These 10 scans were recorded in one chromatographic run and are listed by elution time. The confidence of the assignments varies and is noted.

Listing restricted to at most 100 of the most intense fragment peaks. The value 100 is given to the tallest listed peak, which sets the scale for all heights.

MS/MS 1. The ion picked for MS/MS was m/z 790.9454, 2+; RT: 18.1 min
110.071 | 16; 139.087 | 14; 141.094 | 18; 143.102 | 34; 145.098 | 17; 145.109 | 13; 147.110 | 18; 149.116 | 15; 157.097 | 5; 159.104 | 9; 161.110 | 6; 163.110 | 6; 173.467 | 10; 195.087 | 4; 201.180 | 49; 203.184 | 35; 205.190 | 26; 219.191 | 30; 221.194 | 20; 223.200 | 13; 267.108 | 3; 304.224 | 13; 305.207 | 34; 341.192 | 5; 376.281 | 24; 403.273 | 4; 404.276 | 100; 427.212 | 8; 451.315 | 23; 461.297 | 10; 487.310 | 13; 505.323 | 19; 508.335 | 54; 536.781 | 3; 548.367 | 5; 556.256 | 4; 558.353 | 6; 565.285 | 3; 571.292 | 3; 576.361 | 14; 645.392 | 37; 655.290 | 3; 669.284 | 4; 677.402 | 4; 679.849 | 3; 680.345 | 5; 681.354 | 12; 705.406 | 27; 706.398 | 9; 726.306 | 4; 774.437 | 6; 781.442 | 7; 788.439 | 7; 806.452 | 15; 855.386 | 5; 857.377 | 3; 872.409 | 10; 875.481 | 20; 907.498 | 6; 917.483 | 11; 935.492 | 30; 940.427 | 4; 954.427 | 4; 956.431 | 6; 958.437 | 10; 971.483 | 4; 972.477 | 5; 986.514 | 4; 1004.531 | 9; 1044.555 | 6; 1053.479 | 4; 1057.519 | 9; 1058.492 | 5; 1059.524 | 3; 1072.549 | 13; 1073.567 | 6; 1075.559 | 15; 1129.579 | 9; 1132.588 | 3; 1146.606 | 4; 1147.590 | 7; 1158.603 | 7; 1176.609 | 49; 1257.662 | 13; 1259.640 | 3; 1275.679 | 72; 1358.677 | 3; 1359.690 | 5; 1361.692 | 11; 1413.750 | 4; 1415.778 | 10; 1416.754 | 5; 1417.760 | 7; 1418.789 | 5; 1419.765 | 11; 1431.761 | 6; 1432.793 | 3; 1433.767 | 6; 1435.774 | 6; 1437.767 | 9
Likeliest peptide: [+304.2054]-VTAETEHGK[+304.2054] isolated at M+1, probability 99%
Peaks accounted for:
H immonium: 110.071
int. HG: 195.087
int. EH: 267.108
a1: 376.281
b1: 404.276
y1: 451.315
b2-H2O: 487.310
b2: 505.323
y2: 508.335
b7^2+: 536.781
a3: 548.367
b3-H2O: 558.353
b8^2+: 565.285
b3: 576.361
y3: 645.392
b4: 705.406
y4: 774.437
prec-H2O^2+: 781.442
b5-H2O: 788.439
b5: 806.452
y5: 875.481
a6: 907.498
b6-H2O: 917.483
b6: 935.492
y6-H2O: 986.514
y6: 1004.531
a7: 1044.555
b7: 1072.549
y7: 1075.559
b8: 1129.579
y8-H2O: 1158.603
y8: 1176.609

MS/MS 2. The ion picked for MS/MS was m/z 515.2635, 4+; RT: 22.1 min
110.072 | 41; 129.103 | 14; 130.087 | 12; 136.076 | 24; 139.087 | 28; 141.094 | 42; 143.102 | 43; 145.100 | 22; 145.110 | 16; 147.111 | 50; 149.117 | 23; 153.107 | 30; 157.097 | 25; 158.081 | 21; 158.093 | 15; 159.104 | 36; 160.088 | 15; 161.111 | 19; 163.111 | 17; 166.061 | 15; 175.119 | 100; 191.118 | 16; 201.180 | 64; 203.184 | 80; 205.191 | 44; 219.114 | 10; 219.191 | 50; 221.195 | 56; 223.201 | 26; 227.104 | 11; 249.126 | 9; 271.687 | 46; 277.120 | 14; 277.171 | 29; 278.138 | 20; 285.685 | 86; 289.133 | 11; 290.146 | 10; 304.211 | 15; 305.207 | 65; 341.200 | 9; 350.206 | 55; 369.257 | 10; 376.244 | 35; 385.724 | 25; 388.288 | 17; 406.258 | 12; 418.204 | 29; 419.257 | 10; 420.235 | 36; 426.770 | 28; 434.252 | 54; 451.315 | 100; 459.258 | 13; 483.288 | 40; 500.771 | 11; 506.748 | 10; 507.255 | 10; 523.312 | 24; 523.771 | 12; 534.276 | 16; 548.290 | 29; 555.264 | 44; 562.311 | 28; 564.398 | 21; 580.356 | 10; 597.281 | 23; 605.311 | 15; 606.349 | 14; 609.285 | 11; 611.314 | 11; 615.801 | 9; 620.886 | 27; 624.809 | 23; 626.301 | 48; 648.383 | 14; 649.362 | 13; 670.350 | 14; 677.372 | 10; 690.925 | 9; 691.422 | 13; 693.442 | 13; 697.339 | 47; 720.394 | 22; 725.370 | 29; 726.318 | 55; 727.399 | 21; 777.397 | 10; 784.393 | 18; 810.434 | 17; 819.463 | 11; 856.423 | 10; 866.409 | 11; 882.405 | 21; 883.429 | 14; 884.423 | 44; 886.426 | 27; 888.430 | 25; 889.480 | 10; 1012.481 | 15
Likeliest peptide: [+304.2054]-KHEAFESDLAAHQDR, probability 98%
Species: Sus scrofa
Peaks accounted for:
H immonium: 110.072
y1-NH3: 158.093
y1: 175.119
b2-NH3^2+: 277.171
y4^2+: 278.138
b2^2+: 285.685
y2: 290.146
b3-H2O^2+: 341.200
b3^2+: 350.206
b4^2+: 385.724
y3: 418.204
b5^2+: 459.258
y9^2+: 506.748
y4: 555.264
y5-NH3: 609.285
b8-H2O^2+: 615.801
b8^2+: 624.809
y5: 626.301
y6: 697.339
y7: 810.434
y9: 1012.481

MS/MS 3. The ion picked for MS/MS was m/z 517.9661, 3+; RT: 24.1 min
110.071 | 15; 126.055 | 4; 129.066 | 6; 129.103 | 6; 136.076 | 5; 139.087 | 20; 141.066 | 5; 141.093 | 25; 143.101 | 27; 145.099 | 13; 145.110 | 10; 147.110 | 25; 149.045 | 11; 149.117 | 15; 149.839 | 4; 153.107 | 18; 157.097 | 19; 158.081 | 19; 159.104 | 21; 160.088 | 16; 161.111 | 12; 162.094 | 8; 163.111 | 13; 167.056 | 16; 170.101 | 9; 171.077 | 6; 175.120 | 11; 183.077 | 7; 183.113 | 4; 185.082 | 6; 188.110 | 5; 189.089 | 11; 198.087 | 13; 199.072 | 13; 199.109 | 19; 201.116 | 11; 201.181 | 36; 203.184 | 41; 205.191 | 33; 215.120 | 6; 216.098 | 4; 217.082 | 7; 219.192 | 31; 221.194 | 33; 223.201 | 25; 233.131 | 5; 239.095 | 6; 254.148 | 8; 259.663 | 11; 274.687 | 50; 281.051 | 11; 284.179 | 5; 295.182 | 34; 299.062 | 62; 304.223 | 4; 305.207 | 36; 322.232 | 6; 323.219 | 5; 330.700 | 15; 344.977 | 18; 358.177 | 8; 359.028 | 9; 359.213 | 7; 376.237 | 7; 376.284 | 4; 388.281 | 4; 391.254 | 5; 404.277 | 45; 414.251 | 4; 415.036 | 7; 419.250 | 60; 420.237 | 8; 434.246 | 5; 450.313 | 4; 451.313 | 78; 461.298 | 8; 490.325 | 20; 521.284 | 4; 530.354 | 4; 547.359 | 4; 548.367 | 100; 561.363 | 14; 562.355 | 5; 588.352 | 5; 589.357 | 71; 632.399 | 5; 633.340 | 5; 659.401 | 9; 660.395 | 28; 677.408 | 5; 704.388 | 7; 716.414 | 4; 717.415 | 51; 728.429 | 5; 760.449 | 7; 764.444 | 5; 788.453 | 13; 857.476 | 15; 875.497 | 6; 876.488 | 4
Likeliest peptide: [+304.2054]-VNAAGASEPK[+304.2054], probability 99%
Peptide ends: one end was not made by the enzyme
Peaks accounted for:
int. GAS-H2O: 198.087
int. GAS: 216.098
y2^2+: 274.687
a1: 376.284
b1: 404.277
y1: 451.313
a2: 490.325
y2-H2O: 530.354
y2: 548.367
a3: 561.363
b3: 589.357
a4: 632.399
y3-H2O: 659.401
b4: 660.395
y3: 677.408
b5: 717.415
y4: 764.444
b6: 788.453
b7-H2O: 857.476

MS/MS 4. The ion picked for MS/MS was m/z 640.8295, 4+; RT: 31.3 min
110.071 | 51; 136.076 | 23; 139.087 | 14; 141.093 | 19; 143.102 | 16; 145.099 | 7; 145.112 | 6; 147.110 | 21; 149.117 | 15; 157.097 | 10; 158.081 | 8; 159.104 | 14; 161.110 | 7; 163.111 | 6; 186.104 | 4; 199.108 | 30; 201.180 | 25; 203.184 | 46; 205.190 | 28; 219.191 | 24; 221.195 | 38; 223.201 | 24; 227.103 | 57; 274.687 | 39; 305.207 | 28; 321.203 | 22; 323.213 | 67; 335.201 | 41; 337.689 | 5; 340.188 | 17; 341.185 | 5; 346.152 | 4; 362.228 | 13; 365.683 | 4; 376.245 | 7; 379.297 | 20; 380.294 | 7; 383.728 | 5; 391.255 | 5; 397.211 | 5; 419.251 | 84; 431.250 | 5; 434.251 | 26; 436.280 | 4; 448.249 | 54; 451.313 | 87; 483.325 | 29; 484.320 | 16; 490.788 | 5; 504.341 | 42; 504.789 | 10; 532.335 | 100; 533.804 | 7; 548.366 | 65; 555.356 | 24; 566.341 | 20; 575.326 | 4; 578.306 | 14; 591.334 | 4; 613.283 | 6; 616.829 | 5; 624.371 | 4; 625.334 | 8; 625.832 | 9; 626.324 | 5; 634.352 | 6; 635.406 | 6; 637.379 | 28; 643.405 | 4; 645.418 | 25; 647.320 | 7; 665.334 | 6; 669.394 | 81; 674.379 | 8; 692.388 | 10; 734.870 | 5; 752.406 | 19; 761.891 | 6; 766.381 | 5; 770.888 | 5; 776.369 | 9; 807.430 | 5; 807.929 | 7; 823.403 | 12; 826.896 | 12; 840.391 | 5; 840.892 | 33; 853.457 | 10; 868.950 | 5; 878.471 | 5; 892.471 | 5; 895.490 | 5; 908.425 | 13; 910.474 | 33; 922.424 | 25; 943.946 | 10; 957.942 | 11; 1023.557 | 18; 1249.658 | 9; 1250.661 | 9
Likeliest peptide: [+304.2054]-GSESTGPVTC[+57.0215]RDEYAPPK[+304.2054] isolated at M+1, probability 99%
Peaks accounted for:
Y immonium: 136.076
y2^2+: 274.687
y3^2+: 323.213
b1: 362.228
b2-H2O: 431.250
y1: 451.313
y6^2+: 504.789
y2: 548.366
b3: 578.306
y3: 645.418
b4-H2O: 647.320
b4: 665.334
y10-H2O^2+: 761.891
b5: 766.381
y10^2+: 770.888
b12^2+: 776.369
b6: 823.403
b13^2+: 840.892
y12^2+: 868.950
b14^2+: 922.424
b15^2+: 957.942

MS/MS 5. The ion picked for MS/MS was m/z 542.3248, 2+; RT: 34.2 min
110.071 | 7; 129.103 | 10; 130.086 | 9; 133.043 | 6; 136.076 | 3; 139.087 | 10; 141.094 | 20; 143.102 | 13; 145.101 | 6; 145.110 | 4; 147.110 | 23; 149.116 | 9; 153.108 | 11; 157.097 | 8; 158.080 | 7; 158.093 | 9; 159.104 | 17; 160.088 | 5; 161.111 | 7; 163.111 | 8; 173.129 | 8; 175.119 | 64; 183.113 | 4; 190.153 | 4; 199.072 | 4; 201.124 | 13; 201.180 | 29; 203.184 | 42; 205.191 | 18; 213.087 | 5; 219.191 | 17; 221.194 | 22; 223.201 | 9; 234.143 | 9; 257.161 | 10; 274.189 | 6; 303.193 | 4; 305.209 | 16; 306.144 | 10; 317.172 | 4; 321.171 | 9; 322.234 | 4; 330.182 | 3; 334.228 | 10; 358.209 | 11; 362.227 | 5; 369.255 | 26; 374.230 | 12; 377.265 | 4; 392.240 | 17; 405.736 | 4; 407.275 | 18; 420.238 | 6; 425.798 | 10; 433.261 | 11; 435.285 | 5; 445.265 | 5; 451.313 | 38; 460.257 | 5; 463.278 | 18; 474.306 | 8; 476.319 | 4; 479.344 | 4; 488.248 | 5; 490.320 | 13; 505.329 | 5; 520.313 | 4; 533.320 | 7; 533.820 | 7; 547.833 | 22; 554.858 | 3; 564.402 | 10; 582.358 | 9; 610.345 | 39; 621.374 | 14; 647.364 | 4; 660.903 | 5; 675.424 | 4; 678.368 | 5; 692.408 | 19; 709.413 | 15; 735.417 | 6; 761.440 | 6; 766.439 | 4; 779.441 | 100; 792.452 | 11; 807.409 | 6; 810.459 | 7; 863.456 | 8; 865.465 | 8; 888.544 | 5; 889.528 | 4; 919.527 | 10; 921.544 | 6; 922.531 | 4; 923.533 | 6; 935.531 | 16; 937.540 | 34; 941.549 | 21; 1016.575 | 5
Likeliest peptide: [+304.2054]-SAFVTVR, probability 98%
Peaks accounted for:
y1-NH3: 158.093
y1: 175.119
y2-NH3: 257.161
y2: 274.189
intact tag: 305.209
y3-NH3: 358.209
b1: 392.240
a2: 435.285
b2-H2O: 445.265
b2: 463.278
y4: 474.306
prec-H2O^2+: 533.320
prec-NH3^2+: 533.820
a3: 582.358
b3: 610.345
y5: 621.374
y6: 692.408
b4: 709.413
b5-H2O: 792.452
b5: 810.459

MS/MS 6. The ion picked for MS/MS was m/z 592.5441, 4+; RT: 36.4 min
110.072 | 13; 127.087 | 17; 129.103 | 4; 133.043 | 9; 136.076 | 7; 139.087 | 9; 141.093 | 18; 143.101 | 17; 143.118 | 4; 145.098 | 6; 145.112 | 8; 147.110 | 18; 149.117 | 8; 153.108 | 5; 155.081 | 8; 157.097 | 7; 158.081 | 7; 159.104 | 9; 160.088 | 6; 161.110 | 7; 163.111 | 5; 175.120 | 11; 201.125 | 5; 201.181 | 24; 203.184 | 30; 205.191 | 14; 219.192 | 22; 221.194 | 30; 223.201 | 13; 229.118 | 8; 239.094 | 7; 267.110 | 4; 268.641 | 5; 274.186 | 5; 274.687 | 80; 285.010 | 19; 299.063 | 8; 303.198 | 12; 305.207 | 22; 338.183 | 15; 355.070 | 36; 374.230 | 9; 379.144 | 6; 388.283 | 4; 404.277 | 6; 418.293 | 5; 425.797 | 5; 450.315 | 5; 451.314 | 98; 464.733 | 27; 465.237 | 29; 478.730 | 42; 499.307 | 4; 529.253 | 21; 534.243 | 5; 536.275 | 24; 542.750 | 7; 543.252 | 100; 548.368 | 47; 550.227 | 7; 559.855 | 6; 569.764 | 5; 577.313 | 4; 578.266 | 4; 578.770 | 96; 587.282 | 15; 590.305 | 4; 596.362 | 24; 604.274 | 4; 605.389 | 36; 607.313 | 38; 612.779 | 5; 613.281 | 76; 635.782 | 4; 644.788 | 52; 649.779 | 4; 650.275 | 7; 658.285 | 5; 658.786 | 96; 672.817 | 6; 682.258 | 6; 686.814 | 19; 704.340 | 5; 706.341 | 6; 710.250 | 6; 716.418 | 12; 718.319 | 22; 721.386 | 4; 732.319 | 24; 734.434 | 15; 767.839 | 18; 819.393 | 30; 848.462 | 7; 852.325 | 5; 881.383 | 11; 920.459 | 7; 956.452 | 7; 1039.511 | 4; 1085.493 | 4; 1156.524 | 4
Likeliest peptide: [+304.2054]-C[+57.0215]AAPDHEAC[+57.0215]FAVEGPK[+304.2054], probability 99%
Peptide ends: one end was not made by the enzyme
Peaks accounted for:
H immonium: 110.072
int. GP-CO: 127.087
C(cam) immonium: 133.043
int. GP: 155.081
int. VE-CO: 201.125
int. VE: 229.118
int. HE: 267.110
y2^2+: 274.687
y3^2+: 303.198
int. AC[+57.0215]F: 379.144
y1: 451.314
b1: 465.237
b6^2+: 478.730
b7-H2O^2+: 534.243
b2: 536.275
b7^2+: 543.252
y2: 548.368
int. PDHEA: 550.227
b8-H2O^2+: 569.764
b8^2+: 578.770
y3: 605.389
b3: 607.313
b9-H2O^2+: 649.779
b9-H2O^2+ M+1: 650.275
b9^2+: 658.786
int. PDHEAC[+57.0215]: 710.250
y4-H2O: 716.418
b10^2+: 732.319
y4: 734.434
b11^2+: 767.839
b5: 819.393
b6: 956.452
b7: 1085.493
b8: 1156.524

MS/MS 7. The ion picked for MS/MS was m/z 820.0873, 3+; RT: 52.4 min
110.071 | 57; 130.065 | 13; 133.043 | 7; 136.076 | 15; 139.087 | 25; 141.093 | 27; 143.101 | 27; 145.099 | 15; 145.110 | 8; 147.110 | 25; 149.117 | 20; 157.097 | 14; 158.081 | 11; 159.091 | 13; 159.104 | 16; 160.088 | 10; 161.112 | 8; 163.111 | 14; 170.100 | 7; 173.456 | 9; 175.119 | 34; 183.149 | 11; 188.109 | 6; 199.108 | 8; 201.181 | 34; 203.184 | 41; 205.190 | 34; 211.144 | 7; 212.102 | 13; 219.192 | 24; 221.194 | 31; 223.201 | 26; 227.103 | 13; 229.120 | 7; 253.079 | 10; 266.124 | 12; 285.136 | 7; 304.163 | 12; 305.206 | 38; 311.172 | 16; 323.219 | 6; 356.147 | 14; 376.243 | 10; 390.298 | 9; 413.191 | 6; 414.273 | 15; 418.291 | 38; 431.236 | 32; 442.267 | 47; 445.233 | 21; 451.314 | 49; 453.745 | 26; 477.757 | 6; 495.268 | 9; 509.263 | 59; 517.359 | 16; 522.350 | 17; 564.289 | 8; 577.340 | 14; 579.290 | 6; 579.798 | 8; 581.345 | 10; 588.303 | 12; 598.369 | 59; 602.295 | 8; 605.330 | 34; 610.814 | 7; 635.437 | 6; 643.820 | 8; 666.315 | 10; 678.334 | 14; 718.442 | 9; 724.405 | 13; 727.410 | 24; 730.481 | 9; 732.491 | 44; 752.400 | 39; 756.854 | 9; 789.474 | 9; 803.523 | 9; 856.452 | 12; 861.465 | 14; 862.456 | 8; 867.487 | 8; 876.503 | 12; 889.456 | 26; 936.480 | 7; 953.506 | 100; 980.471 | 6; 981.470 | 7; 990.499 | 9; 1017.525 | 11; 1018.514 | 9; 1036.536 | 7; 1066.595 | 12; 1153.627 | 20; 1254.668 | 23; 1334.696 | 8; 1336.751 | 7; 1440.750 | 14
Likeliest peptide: [+304.2054]-HYFHQWTSLPEEPNVIR isolated at M+1, probability 99%
Peaks accounted for:
H immonium: 110.071
Y immonium: 136.076
W immonium: 159.091
y1: 175.119
int. PNV: 311.172
int. PEE: 356.147
int. FHQ: 413.191
a1: 414.273
b1: 442.267
b4^2+: 445.233
b5^2+: 509.263
a2: 577.340
y5-NH3: 581.345
y5: 598.369
b6^2+: 602.295
b2: 605.330
b7-H2O^2+: 643.820
a3: 724.405
y6: 727.410
b3: 752.400
y7: 856.452
a4: 861.465
b4: 889.456
y8-NH3: 936.480
y8: 953.506
b5: 1017.525
y9: 1066.595
y10: 1153.627
y11: 1254.668
y12: 1440.750

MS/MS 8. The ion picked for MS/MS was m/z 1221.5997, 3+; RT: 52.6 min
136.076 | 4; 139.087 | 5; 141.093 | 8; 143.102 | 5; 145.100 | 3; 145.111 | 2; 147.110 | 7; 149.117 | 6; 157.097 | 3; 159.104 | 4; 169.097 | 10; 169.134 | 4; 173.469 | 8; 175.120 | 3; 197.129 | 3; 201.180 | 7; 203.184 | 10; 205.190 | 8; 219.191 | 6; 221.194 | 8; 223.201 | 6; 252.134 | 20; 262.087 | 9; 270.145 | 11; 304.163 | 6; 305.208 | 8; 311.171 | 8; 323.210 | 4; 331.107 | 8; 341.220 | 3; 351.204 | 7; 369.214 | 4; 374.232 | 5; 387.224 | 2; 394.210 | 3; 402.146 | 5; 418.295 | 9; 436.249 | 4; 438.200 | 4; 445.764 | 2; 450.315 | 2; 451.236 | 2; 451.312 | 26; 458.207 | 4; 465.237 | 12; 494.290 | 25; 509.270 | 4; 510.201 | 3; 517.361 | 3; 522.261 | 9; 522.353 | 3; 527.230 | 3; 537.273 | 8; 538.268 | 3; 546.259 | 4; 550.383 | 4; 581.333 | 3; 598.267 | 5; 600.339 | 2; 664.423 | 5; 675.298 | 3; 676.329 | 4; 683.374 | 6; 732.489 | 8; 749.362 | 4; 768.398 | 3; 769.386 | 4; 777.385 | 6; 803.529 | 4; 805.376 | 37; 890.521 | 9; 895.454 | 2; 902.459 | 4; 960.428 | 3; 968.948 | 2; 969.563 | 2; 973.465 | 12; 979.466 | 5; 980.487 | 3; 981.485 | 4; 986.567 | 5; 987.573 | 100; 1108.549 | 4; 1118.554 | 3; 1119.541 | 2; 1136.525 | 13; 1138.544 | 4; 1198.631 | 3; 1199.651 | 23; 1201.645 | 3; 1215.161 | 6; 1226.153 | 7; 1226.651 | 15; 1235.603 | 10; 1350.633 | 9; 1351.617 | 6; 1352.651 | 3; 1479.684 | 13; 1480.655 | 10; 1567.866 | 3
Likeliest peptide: [+304.2054]-C[+57.0215]GPGEPAYVDEPVNM[+15.9949]SAPATVPDPPENVK[+304.2054] isolated at M+1, probability 70% or [+304.2054]-C[+57.0215]GPGEPAYVDEP[+15.9949]VNMSAPATVPDPPENVK[+304.2054] isolated at M+1, probability 25%
Peaks accounted for (first sequence):
Y immonium: 136.076
int. PA: 169.097
int. PV-CO: 169.134
int. PV: 197.129
int. PAT-H2O: 252.134
int. PAT: 270.145
int. PVN: 311.171
int. PATV: 369.214
y5^2+: 445.764
y1: 451.312
int. PVNM[+15.9949]: 458.207
b1: 465.237
y6^2+: 494.290
b2: 522.261
y2: 550.383
y8^2+: 600.339
y3: 664.423
int. PAYVDE: 675.298
b4: 676.329
a5: 777.385
b5: 805.376
y5: 890.521
y6-H2O: 969.563
b7: 973.465
y6: 987.573
b8: 1136.525
y8: 1199.651
b9: 1235.603
b10: 1350.633
b11: 1479.684
y12: 1567.866

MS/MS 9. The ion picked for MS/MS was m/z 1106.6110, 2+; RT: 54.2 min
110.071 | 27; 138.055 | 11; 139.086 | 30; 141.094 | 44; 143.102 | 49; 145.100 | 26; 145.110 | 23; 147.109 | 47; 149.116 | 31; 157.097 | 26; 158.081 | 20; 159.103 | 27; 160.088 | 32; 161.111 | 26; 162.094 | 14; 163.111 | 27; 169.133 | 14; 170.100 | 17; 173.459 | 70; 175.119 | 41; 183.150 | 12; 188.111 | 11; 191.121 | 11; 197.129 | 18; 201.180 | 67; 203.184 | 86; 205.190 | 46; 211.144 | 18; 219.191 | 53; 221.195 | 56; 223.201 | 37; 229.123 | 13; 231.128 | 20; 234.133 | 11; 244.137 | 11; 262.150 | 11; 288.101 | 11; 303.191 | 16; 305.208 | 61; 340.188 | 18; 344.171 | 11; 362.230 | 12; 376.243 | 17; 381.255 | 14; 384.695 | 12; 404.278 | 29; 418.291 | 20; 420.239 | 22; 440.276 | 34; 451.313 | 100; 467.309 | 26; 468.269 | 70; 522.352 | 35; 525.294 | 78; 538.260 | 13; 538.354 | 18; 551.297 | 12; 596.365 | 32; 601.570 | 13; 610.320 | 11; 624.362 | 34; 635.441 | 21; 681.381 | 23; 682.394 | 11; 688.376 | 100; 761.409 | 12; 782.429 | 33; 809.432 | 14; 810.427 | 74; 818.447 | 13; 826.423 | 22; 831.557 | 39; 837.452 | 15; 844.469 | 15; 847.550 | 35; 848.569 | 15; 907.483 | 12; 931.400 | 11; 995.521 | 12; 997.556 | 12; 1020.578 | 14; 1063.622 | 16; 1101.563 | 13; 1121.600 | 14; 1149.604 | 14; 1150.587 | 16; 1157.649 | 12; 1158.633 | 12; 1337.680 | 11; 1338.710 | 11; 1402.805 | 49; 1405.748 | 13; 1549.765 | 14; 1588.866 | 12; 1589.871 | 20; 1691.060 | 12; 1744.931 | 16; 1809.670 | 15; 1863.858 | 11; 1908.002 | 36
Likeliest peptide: [+304.2054]-YGVGEPLESEP[+15.9949]VIAK[+304.2054], probability 70% or another sequence or form, probability 30%
Peaks accounted for:
intact tag: 305.208
a1: 440.276
y1: 451.313
b1: 468.269
y2: 522.352
b2: 525.294
a3: 596.365
b3: 624.362
y3: 635.441
b4: 681.381
a5: 782.429
b5: 810.427
y13^2+: 844.469
y5: 847.550
b6: 907.483
y7: 1063.622
a8: 1121.600
b8: 1149.604
y10: 1402.805
y12: 1588.866
y12 M+1: 1589.871
y14: 1744.931

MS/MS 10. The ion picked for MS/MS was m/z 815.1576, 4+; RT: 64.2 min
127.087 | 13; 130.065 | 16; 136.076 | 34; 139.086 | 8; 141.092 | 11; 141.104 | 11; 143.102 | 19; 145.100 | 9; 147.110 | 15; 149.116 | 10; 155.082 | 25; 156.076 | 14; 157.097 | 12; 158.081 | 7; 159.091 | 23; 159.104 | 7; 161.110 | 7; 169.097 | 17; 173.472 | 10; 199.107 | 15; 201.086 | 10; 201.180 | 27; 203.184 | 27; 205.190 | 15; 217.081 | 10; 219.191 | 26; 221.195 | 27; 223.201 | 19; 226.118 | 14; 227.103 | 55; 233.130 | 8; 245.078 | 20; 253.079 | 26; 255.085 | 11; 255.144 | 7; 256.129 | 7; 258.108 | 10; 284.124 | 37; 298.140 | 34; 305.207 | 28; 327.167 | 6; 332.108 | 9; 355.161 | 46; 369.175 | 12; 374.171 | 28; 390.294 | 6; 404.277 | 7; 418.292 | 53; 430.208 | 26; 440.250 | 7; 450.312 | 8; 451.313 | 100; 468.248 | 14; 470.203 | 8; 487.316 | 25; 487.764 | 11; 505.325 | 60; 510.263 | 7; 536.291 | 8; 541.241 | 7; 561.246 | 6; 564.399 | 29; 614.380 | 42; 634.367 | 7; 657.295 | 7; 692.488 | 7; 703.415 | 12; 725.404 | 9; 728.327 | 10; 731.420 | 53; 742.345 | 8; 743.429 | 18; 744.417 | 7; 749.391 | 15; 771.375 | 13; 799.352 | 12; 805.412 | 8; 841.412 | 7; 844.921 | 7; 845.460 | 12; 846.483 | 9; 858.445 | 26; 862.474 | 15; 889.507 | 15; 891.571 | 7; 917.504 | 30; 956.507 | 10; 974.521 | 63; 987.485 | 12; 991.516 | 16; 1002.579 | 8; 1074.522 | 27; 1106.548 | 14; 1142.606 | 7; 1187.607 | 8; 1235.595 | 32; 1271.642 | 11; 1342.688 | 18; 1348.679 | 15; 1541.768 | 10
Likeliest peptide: [+304.2054]-LSPEWGPAEAPEFPGEALSEDEYK[+304.2054] isolated at M+1, probability 99%
Peaks accounted for:
Y immonium: 136.076
W immonium: 159.091
int. GPA: 226.118
int. GEA: 258.108
int. PGE: 284.124
int. PAE: 298.140
int. SED: 332.108
int. GPAE: 355.161
int. PAEA: 369.175
int. PEF: 374.171
a1: 390.294
b1: 418.292
y1: 451.313
int. PEWG: 470.203
b2-H2O: 487.316
b2: 505.325
y2: 614.380
y3-H2O: 725.404
b4: 731.420
y3: 743.429
y11^2+: 771.375
y4-NH3: 841.412
y12^2+: 844.921
y4: 858.445
a5: 889.507
b5: 917.504
b6-H2O: 956.507
b6: 974.521
y5: 987.485
y6: 1074.522
b8: 1142.606
y7: 1187.607
b9: 1271.642
b10: 1342.688
y11: 1541.768

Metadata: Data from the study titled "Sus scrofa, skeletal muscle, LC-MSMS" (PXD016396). Taxon: Sus scrofa domesticus. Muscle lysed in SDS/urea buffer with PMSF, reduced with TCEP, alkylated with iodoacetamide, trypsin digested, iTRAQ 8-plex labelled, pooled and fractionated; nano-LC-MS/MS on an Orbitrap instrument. Experimental condition: run type: fraction series; strain: Duroc x Landrace x Large White crossbred; material: longissimus dorsi skeletal muscle; multiplexed diets: control (1.31% lysine), lysine deficiency (0.83% lysine), lysine rescue, pooled reference; fraction: 8. Digestion protease: trypsin. Run on Orbitrap Fusion, fragmented with HCD.